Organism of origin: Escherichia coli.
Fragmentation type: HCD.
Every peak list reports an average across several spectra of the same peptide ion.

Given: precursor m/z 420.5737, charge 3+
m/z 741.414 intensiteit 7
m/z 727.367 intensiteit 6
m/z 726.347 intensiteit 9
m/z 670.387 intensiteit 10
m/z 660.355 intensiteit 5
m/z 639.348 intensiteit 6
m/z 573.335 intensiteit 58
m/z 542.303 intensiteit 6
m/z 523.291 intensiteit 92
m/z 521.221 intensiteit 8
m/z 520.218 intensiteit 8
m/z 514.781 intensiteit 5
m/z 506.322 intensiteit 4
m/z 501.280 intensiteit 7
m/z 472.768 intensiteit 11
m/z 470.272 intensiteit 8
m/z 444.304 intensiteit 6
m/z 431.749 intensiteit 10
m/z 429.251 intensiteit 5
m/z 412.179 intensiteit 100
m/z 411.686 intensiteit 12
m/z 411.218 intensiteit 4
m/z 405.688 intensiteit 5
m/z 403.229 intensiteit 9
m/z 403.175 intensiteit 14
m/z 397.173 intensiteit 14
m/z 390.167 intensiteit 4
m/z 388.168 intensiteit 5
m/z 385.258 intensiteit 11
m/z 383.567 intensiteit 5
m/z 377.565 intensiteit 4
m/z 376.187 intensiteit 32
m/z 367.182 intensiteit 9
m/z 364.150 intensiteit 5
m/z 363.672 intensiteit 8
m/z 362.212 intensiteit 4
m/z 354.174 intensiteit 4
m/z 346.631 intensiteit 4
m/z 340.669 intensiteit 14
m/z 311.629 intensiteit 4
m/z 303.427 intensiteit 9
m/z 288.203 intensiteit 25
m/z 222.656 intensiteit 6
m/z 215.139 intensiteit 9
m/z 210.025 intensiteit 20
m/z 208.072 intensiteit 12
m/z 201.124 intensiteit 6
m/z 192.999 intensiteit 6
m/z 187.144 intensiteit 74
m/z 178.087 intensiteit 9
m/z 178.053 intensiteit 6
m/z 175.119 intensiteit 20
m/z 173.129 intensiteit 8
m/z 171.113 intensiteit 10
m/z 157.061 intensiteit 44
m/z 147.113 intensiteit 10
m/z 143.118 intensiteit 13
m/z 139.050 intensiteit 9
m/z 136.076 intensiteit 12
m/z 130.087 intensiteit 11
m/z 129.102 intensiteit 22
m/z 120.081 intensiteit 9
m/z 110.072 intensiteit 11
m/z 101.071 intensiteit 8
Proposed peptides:
#1 TITSANIDRLR (99%)
Chemical formula: C52H94N18O18
Share of listed intensity explained: 28%
Backbone bonds with an ion: 6 of 10
Fragment assignments: 175.119 y1+, 288.203 y2+, 444.304 y3+, 222.656 y3++, 429.251 y7++, 472.768 y8++, 523.291 y9++, 215.139 b2+, 542.303 y4-NH3+, 514.781 y9-NH3++, 187.144 a2+